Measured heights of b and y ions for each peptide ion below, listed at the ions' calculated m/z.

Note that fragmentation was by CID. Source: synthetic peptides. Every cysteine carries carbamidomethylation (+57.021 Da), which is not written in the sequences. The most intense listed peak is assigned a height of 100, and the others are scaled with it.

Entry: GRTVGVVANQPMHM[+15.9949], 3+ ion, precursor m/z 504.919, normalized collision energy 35
[166.053, 29] [y1]
[266.106, 12] [y4 2+]
[303.112, 12] [y2]
[335.206, 24] [b7 2+]
[370.724, 47] [b8 2+]
[387.157, 18] [y6 2+]
[414.246, 24] [b4]
[422.676, 35] [y7 2+]
[427.746, 29] [b9 2+]
[434.153, 6] [y3]
[472.210, 41] [y8 2+]
[491.775, 88] [b10 2+]
[531.205, 100] [y4]
[570.336, 29] [b6]
[605.822, 29] [b12 2+]
[659.264, 18] [y5]
[669.404, 35] [b7]
[674.351, 18] [b13 2+]
[740.441, 18] [b8]
[773.307, 29] [y6]
[844.344, 24] [y7]
[982.543, 6] [b10]

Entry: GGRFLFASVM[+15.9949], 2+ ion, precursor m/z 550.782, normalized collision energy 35
[166.053, 21] [y1]
[265.122, 16] [y2]
[266.156, 2] [b5 2+]
[271.151, 3] [b3]
[352.154, 25] [y3]
[375.208, 2] [b7 2+]
[418.220, 4] [b4]
[423.191, 27] [y4]
[468.259, 11] [b9 2+]
[493.760, 6] [y8 2+]
[522.271, 16] [y9 2+]
[531.304, 33] [b5]
[570.259, 25] [y5]
[678.372, 39] [b6]
[683.343, 3] [y6]
[749.409, 71] [b7]
[830.412, 3] [y7]
[836.441, 27] [b8]
[935.510, 100] [b9]

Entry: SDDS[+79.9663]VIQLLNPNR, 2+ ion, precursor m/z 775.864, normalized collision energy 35
[289.162, 35] [y2]
[318.093, 1] [b3]
[386.215, 47] [y3]
[484.288, 3] [y8 2+]
[485.092, 4] [b4]
[500.258, 100] [y4]
[584.160, 8] [b5]
[613.342, 31] [y5]
[617.321, 5] [y10 2+]
[674.835, 6] [y11 2+]
[697.244, 6] [b6]
[726.426, 55] [y6]
[732.348, 18] [y12 2+]
[825.303, 3] [b7]
[854.484, 27] [y7]
[938.387, 5] [b8]
[967.568, 24] [y8]
[1051.471, 15] [b9]
[1066.637, 3] [y9]
[1165.514, 19] [b10]
[1376.609, 3] [b12]

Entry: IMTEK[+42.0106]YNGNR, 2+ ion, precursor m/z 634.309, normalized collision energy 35
[245.132, 15] [b2]
[289.162, 4] [y2]
[346.180, 30] [b3]
[397.201, 5] [y6 2+]
[460.226, 36] [y4]
[461.723, 2] [y7 2+]
[475.222, 7] [b4]
[490.231, 2] [b8 2+]
[512.246, 100] [y8 2+]
[547.253, 2] [b9 2+]
[577.767, 21] [y9 2+]
[623.290, 54] [y5]
[645.328, 9] [b5]
[793.395, 38] [y6]
[808.391, 14] [b6]
[922.438, 38] [y7]
[979.455, 3] [b8]
[1023.485, 90] [y8]
[1093.498, 5] [b9]
[1154.526, 3] [y9]

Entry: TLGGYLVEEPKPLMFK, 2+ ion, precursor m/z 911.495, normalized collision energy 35
[294.181, 5] [y2]
[425.222, 5] [y3]
[492.245, 6] [b5]
[538.306, 1] [y4]
[559.799, 5] [y9 2+]
[605.329, 7] [b6]
[609.334, 2] [y10 2+]
[635.359, 35] [y5]
[665.876, 10] [y11 2+]
[704.398, 9] [b7]
[747.407, 8] [y12 2+]
[763.453, 3] [y6]
[775.918, 13] [y13 2+]
[804.429, 66] [y14 2+]
[833.440, 7] [b8]
[838.442, 3] [b15 2+]
[860.506, 100] [y7]
[962.483, 15] [b9]
[989.549, 34] [y8]
[1059.536, 1] [b10]
[1118.591, 92] [y9]
[1187.631, 4] [b11]
[1217.660, 72] [y10]
[1330.744, 34] [y11]
[1397.767, 5] [b13]
[1493.807, 4] [y12]
[1528.808, 9] [b14]
[1607.850, 7] [y14]
[1675.876, 8] [b15]

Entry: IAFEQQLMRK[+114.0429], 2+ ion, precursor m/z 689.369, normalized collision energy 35
[261.156, 26] [y1]
[332.197, 7] [b3]
[417.257, 67] [y2]
[459.253, 7] [y6 2+]
[461.239, 11] [b4]
[523.774, 6] [y7 2+]
[548.297, 64] [y3]
[559.295, 3] [b9 2+]
[589.298, 18] [b5]
[597.308, 100] [y8 2+]
[632.827, 46] [y9 2+]
[661.381, 75] [y4]
[717.357, 13] [b6]
[789.440, 46] [y5]
[830.441, 21] [b7]
[917.499, 48] [y6]
[961.481, 19] [b8]
[1046.541, 24] [y7]
[1117.582, 47] [b9]
[1193.609, 11] [y8]

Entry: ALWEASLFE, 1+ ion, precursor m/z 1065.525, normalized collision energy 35
[500.250, 5] [b4]
[566.282, 3] [y5]
[571.287, 8] [b5]
[658.320, 9] [b6]
[695.325, 5] [y6]
[771.404, 45] [b7]
[881.404, 7] [y7]
[918.472, 100] [b8]
[994.488, 1] [y8]

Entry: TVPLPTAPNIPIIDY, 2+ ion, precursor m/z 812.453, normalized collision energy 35
[297.108, 12] [y2]
[410.192, 10] [y3]
[411.260, 10] [b4]
[523.276, 2] [y4]
[609.361, 6] [b6]
[620.329, 81] [y5]
[680.398, 53] [b7]
[733.413, 5] [y6]
[777.451, 4] [b8]
[847.456, 2] [y7]
[891.493, 2] [b9]
[944.509, 80] [y8]
[1004.578, 100] [b10]
[1015.546, 6] [y9]
[1213.646, 18] [y11]
[1214.714, 38] [b12]
[1327.798, 34] [b13]
[1442.825, 6] [b14]

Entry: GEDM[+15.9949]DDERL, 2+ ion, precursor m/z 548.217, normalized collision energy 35
[187.071, 8] [b2]
[288.203, 13] [y2]
[302.098, 7] [b3]
[397.671, 2] [y6 2+]
[417.246, 26] [y3]
[449.134, 10] [b4]
[455.185, 100] [y7 2+]
[482.669, 53] [b8 2+]
[519.706, 5] [y8 2+]
[532.273, 17] [y4]
[564.161, 5] [b5]
[647.299, 28] [y5]
[679.188, 13] [b6]
[794.335, 12] [y6]
[808.230, 6] [b7]
[909.362, 38] [y7]
[964.331, 4] [b8]

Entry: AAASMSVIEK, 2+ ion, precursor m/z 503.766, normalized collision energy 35
[214.119, 11] [b3]
[276.155, 9] [y2]
[301.151, 11] [b4]
[389.239, 11] [y3]
[432.191, 14] [b5]
[432.728, 46] [y8 2+]
[468.247, 31] [y9 2+]
[488.308, 17] [y4]
[519.223, 3] [b6]
[575.340, 51] [y5]
[618.292, 6] [b7]
[706.380, 43] [y6]
[731.376, 6] [b8]
[793.412, 57] [y7]
[860.418, 11] [b9]
[864.450, 100] [y8]

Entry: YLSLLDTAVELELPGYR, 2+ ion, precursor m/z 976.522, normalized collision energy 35
[395.204, 2] [y3]
[477.271, 2] [b4]
[492.257, 100] [y4]
[590.355, 3] [b5]
[605.341, 70] [y5]
[705.382, 3] [b6]
[734.383, 30] [y6]
[806.429, 4] [b7]
[838.449, 2] [y15 2+]
[847.467, 25] [y7]
[877.467, 11] [b8]
[1075.578, 25] [y9]
[1105.578, 13] [b10]
[1146.615, 11] [y10]
[1218.662, 13] [b11]
[1247.663, 7] [y11]
[1347.704, 34] [b12]
[1362.690, 16] [y12]
[1460.788, 46] [b13]
[1475.774, 5] [y13]
[1675.890, 1] [y15]
[1777.926, 3] [b16]